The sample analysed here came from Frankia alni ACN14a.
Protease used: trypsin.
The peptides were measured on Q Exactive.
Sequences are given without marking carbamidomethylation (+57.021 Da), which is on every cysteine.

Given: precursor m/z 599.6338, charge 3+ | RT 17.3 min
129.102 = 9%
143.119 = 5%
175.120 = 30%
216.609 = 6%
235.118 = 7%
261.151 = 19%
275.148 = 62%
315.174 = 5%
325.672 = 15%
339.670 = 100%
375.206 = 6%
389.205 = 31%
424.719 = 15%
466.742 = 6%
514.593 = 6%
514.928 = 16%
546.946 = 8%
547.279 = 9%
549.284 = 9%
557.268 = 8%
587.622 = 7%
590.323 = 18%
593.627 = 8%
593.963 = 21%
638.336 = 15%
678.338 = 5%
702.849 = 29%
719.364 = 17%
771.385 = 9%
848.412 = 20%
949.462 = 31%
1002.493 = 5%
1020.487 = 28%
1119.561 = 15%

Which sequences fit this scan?
1. RGTPHEVATEESLNTR (high, 99%)

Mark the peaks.
y1 at 175.120; int. PH at 235.118; b5^2 at 275.148; b3 at 315.174; b6^2 at 339.670; b7^2 at 389.205; b8^2 at 424.719; b5 at 549.284; y5 at 590.323; p-18^3 at 593.627; p-17^3 at 593.963; b6 at 678.338; y6 at 719.364; y7 at 848.412; y8 at 949.462; y9-18 at 1002.493; y9 at 1020.487; y10 at 1119.561

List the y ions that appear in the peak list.
y1, y5, y6, y7, y8, y9 and y10.